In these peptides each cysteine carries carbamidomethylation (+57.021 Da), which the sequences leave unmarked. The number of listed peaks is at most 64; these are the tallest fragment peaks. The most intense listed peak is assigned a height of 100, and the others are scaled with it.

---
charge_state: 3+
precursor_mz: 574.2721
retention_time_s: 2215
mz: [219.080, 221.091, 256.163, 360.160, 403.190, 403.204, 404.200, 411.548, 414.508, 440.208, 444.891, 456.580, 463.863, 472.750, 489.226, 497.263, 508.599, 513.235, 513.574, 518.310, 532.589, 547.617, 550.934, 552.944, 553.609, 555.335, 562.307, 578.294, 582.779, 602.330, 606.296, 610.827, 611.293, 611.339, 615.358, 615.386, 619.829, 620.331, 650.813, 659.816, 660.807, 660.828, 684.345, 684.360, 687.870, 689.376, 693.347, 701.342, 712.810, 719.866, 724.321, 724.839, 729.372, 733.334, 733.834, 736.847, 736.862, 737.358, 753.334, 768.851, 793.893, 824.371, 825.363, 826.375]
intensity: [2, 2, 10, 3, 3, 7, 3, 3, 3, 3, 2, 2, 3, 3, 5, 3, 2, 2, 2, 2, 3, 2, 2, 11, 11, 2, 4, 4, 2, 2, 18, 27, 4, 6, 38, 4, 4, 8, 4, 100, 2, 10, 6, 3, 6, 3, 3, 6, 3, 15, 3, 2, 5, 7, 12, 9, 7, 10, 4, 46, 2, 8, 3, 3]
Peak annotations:
518.310: y4
615.358: y5 +P
582.779: y9^2+
611.293: y10^2+ +G
659.816: y11^2+ +P
733.334: y12^2+ +M[Oxidation]
489.226: y12^3+
768.851: y13^2+ +A
256.163: b3 +ALA
403.204: b4 +M[Oxidation]
562.307: y10-98^2+
610.827: y11-98^2+
650.813: y11-18^2+
684.345: y12-98^2+
719.866: y13-98^2+
552.944: precursor-64^3+
219.080: internal-AM[Oxidation]
733.834: y12^2+ isotope
Candidate: ALAM[Oxidation]PGRPES[Phospho]PPVFR
Confidence in the match: 99%
PTMs: oxidation on M4 and phosphorylation on S10
Error: -12.9 ppm
Bond coverage: 7 of 14
Protein: KN motif and ankyrin repeat domain-containing protein 2 (KANK2, Q63ZY3)
Measured neutral mass: 1719.794 Da
Order not shown by the fragments: A1-L2, R7-S10, P12-R15

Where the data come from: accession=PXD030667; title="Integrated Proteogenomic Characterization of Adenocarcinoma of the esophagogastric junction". Source species: Homo sapiens. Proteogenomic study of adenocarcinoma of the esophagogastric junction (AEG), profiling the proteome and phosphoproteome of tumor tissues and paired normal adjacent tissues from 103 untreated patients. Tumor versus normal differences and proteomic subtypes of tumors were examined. Protease used: trypsin. Spectra were acquired on autoflex.